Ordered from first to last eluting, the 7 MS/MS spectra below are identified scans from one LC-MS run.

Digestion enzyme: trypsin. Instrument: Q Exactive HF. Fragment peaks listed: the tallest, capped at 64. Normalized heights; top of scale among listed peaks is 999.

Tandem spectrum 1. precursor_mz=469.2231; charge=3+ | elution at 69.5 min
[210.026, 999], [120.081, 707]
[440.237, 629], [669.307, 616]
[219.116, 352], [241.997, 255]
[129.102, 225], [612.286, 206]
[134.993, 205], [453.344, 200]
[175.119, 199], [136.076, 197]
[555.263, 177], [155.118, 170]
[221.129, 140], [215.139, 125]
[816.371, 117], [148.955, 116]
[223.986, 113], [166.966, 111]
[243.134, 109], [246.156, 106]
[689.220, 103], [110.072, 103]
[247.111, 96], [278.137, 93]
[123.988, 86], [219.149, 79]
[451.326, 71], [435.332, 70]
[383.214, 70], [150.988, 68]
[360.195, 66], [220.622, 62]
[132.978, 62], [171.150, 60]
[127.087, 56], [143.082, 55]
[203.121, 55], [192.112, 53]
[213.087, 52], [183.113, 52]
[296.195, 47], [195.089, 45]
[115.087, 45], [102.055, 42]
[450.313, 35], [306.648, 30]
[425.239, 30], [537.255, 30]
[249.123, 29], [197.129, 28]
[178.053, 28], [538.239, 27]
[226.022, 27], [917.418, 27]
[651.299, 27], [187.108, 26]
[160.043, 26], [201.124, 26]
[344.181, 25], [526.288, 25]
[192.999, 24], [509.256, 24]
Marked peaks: F immonium = 120.081, y4 = 440.237, y7 = 669.307, a2 = 219.116, y6 = 612.286, y1 = 175.119, y5 = 555.263, int TF-CO = 221.129, int LE-CO = 215.139, y8 = 816.371, int LE = 243.134, y2 = 246.156, H immonium = 110.072, b2 = 247.111, y5++ = 278.137, y3 = 383.214, b3 = 360.195, y4++ = 220.622, y3++ = 192.112, b2-CH4SO = 183.113, b3-CH4SO = 296.195, int GH = 195.089, E immonium = 102.055, y6++ = 306.648, b4-CH4SO = 425.239, y5-H2O = 537.255, int TF = 249.123, y5-NH3 = 538.239, y9 = 917.418, y7-H2O = 651.299, int LET = 344.181, b5-CH4SO = 526.288
Proposed peptides: {"M[Oxidation]VLETFGGDGHAR": "very high, 99%"}
Backbone bonds with an ion: 11 of 12 | Order not fixed by the main ion series: M1-V2

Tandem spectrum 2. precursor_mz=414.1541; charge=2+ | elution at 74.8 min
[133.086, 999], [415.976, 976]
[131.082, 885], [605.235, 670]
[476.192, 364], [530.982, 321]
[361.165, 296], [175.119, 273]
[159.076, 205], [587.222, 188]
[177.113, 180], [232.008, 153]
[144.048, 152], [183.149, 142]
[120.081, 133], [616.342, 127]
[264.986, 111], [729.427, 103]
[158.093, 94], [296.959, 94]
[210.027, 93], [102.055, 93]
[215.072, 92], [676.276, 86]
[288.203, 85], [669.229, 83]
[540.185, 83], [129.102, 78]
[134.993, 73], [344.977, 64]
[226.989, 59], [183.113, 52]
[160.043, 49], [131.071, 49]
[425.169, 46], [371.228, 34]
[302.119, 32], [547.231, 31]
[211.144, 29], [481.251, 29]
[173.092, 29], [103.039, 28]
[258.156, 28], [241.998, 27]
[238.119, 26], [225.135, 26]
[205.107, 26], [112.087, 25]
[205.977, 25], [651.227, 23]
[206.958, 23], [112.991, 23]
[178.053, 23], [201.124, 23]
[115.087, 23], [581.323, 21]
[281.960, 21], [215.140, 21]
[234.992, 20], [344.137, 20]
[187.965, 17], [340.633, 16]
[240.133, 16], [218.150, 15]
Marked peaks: a2 = 131.082, y5-CH4SO = 605.235, y4-CH4SO = 476.192, y3-CH4SO = 361.165, y1 = 175.119, b2 = 159.076, y1-NH3 = 158.093, E immonium = 102.055, y6-CH4SO = 676.276, y5 = 669.229, y4 = 540.185, y3 = 425.169, y2-CH4SO = 258.156, R-NH3 immonium = 112.087, y5-H2O = 651.227
Proposed peptides: {"SAEDCM[+15.9949]R": "high, 90%"}

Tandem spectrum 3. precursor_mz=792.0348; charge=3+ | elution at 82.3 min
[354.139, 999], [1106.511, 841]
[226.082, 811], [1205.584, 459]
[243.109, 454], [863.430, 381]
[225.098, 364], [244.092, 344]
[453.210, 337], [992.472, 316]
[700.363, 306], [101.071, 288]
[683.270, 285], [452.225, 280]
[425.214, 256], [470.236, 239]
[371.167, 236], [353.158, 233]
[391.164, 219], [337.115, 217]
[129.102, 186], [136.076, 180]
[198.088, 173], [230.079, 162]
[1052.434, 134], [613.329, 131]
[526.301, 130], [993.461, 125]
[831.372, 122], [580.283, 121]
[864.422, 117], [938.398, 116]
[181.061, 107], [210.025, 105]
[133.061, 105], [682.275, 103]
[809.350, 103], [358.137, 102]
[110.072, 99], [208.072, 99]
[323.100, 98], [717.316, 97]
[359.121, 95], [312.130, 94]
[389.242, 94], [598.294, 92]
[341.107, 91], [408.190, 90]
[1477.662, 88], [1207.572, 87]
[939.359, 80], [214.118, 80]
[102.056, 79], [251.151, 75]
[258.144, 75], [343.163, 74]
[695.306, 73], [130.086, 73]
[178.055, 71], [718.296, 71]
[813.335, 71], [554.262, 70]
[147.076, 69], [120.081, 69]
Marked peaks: b3-NH3 = 354.139, y9 = 1106.511, b2-NH3 = 226.082, y10 = 1205.584, b2 = 243.109, y7 = 863.430, b2-H2O = 225.098, int QD = 244.092, b4-NH3 = 453.210, y8 = 992.472, y6 = 700.363, a1 = 101.071, b4-H2O = 452.225, int SSHL = 425.214, b4 = 470.236, b3 = 371.167, b3-H2O = 353.158, y1-H2O = 129.102, Y immonium = 136.076, int DN = 230.079, b9-H2O = 1052.434, y5 = 613.329, y4 = 526.301, y17-H2O++ = 993.461, b5-H2O = 580.283, b8-H2O = 938.398, b7-H2O = 809.350, int QDN = 358.137, H immonium = 110.072, int DNE = 359.121, int SSH = 312.130, y3 = 389.242, b5 = 598.294, int DNE-H2O = 341.107, int NV = 214.118, E immonium = 102.056, int HL = 251.151, y2-H2O = 258.144, int VQD = 343.163, b6-H2O = 695.306, y1-NH3 = 130.086
Proposed peptides: {"QNQVQDNENVVNEYSSHLEK": "very high, 99%"}
Backbone bonds with an ion: 12 of 19 | Order not fixed by the main ion series: Q1-N2, D6-V10, L18-K20

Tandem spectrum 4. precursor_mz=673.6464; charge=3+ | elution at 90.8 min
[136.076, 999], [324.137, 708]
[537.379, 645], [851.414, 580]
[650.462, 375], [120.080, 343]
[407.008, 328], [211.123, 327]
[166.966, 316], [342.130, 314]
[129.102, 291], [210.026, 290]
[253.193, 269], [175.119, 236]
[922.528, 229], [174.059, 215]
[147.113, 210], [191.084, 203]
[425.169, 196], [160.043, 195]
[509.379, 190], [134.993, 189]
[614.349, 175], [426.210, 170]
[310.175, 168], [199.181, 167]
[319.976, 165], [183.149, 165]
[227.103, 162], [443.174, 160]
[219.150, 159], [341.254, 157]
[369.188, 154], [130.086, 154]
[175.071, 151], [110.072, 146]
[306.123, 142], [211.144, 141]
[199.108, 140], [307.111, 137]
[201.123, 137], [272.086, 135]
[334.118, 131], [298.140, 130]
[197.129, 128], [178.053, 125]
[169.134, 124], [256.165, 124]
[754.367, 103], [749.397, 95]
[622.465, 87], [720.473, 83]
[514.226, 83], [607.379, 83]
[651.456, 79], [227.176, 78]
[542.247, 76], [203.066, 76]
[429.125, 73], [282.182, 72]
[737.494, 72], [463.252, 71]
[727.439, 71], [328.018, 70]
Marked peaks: Y immonium = 136.076, y7 = 851.414, F immonium = 120.080, int PED = 342.130, y1-H2O = 129.102, y1 = 147.113, y7++ = 426.210, y2 = 310.175, int PEDT = 443.174, a2 = 219.150, y1-NH3 = 130.086, y6 = 754.367, int PEDTV = 542.247
Proposed peptides: {"FVQSDDVDYVPEDTVYK": "high, 90%"}
Backbone bonds with an ion: 4 of 16 | Order not fixed by the main ion series: F1-V10, E12-V15

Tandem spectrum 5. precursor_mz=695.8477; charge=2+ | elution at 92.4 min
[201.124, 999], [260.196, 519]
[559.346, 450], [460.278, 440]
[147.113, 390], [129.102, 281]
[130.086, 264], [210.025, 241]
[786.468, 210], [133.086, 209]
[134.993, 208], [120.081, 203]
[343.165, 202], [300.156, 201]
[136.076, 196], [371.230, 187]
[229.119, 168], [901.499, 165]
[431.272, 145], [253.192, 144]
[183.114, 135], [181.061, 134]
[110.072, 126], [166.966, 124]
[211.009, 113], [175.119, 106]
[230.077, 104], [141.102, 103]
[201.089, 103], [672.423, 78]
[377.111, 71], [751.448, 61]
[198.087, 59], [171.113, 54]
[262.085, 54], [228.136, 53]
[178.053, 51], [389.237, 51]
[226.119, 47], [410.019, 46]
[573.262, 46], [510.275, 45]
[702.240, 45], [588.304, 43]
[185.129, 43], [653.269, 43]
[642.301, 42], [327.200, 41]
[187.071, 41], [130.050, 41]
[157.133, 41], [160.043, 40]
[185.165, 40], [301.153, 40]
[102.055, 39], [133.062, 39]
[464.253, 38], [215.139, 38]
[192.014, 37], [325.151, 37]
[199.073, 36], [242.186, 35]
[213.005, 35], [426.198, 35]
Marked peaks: a2 = 201.124, y2 = 260.196, y5 = 559.346, y4 = 460.278, y1 = 147.113, y1-H2O = 129.102, y1-NH3 = 130.086, y7 = 786.468, b3 = 343.165, int VAE = 300.156, y3-H2O = 371.230, b2 = 229.119, y8 = 901.499, int DN = 230.077, int AE = 201.089, y6 = 672.423, int NM[Oxidation]D = 377.111, int VA = 171.113, int NM[Oxidation] = 262.085, int LN = 228.136, y3 = 389.237, b6-NH3 = 702.240, int NIV = 327.200, E immonium = 102.055, b3-H2O = 325.151, y2-H2O = 242.186, b4-CH4SO = 426.198
Proposed peptides: {"DLNM[Oxidation]DNIVAEIK": "very high, 99%"}
Backbone bonds with an ion: 10 of 11 | Order not fixed by the main ion series: D1-L2

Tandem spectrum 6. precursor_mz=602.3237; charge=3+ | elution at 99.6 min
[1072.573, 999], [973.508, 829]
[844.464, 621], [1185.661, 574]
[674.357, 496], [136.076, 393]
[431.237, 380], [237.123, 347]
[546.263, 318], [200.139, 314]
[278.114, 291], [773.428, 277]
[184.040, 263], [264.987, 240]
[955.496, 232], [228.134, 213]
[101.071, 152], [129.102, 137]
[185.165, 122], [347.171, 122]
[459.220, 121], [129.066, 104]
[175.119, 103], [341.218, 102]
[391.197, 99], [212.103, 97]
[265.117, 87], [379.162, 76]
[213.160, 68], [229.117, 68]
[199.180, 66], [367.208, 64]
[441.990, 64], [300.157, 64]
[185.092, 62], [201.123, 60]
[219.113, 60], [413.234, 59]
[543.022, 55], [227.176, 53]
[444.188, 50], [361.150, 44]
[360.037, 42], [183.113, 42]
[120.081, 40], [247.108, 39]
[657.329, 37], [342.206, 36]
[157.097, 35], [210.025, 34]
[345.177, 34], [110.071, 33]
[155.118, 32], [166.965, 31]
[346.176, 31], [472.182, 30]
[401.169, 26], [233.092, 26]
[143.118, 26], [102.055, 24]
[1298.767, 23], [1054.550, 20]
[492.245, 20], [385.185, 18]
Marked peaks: y9 = 1072.573, y8 = 973.508, y7 = 844.464, y10 = 1185.661, y5 = 674.357, Y immonium = 136.076, y3 = 431.237, int TY-CO = 237.123, y4 = 546.263, int NI-CO = 200.139, int YN = 278.114, y6 = 773.428, y8-H2O = 955.496, int NI = 228.134, a2 = 101.071, int IV-CO = 185.165, b2 = 129.066, y1 = 175.119, int NII = 341.218, int YNI = 391.197, b3-H2O = 212.103, int TY = 265.117, int TYN = 379.162, int IV = 213.160, int VE = 229.117, int II-CO = 199.180, int VEA = 300.157, int VE-CO = 201.123, int II = 227.176, int TYN-H2O = 361.150, int TY-H2O = 247.108, y5-NH3 = 657.329, E immonium = 102.055, int TYNI = 492.245
Proposed peptides: {"GATYNIIVEAVKDQQR": "very high, 99%"}
Backbone bonds with an ion: 10 of 15 | Order not fixed by the main ion series: G1-A2, T3-I6

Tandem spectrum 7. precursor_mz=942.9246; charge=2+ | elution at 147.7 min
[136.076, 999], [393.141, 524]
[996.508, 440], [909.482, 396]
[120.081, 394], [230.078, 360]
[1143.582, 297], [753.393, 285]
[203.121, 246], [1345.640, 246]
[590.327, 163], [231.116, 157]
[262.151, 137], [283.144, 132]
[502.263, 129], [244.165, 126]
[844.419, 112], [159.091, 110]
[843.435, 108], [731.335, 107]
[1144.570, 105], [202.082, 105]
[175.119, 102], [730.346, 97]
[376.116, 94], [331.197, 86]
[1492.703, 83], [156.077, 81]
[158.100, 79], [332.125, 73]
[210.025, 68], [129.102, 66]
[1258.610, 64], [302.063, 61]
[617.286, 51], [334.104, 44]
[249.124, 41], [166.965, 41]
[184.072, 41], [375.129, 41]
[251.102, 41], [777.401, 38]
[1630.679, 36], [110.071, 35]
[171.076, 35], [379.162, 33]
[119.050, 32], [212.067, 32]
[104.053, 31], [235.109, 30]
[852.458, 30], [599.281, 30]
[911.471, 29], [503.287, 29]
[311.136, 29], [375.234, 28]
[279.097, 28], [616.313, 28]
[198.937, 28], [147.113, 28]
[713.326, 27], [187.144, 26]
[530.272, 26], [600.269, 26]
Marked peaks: Y immonium = 136.076, b3 = 393.141, y9 = 996.508, y8 = 909.482, F immonium = 120.081, b2 = 230.078, y10 = 1143.582, y6 = 753.393, y12 = 1345.640, y5 = 590.327, y2 = 262.151, a2 = 202.082, y1 = 175.119, b3-NH3 = 376.116, y13 = 1492.703, y11 = 1258.610, b3-H2O = 375.129, int YS = 251.102, int YSQ = 379.162, b2-H2O = 212.067, int FS = 235.109, y7 = 852.458, y4 = 503.287, y3 = 375.234, int DY = 279.097
Proposed peptides: {"NDYFSDFSGVYSQISR": "very high, 99%"}
Backbone bonds with an ion: 14 of 15 | Order not fixed by the main ion series: N1-D2